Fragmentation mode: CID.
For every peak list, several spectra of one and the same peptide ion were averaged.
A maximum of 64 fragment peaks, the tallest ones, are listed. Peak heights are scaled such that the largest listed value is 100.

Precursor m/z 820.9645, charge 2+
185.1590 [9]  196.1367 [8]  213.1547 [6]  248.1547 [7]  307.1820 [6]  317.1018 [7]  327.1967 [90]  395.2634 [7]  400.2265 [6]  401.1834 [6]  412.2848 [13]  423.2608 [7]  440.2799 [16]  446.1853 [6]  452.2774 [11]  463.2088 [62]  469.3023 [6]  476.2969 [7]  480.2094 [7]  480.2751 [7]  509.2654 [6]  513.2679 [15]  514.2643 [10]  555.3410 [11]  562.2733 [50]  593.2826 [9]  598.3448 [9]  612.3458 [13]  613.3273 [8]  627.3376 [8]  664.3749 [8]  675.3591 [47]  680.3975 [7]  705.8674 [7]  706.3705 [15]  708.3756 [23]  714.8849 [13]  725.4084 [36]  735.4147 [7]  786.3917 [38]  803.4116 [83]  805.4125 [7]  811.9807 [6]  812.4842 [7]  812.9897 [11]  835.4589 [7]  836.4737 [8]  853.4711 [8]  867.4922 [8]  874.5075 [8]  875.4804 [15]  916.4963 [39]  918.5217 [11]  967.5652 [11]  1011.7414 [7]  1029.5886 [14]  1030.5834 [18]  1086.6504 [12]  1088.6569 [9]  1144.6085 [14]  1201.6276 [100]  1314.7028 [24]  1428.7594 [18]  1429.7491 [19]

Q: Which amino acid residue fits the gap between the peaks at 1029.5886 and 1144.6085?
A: The gap amounts to 115.0199; the matching residue is aspartate (D) at residue mass 115.0269.

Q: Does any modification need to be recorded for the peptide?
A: No modifications to list.

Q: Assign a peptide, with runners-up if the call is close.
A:
  IVNIGDLLQLVSNDK | high

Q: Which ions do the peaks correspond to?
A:
a2	185.16
b2	213.15
int SND	317.10
b3	327.20
a4	412.28
b4-NH3	423.26
b4	440.28
y4-NH3	446.19
y4	463.21
b5-NH3	480.28
y5	562.27
y6	675.36
y13-H2O^2	705.87
y13-NH3^2	706.37
b7-NH3	708.38
y13^2	714.88
b7	725.41
y7-NH3	786.39
y7	803.41
y8	916.50
y9	1029.59
y9 isotope	1030.58
y10	1144.61
y11	1201.63
y12	1314.70
y13	1428.76
y13 isotope	1429.75

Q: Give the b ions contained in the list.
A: b2, b3, b4 and b7.

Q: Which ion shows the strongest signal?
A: m/z 1201.6276, ion y11, the last 11 residues (GDLLQLVSNDK), charge 1+.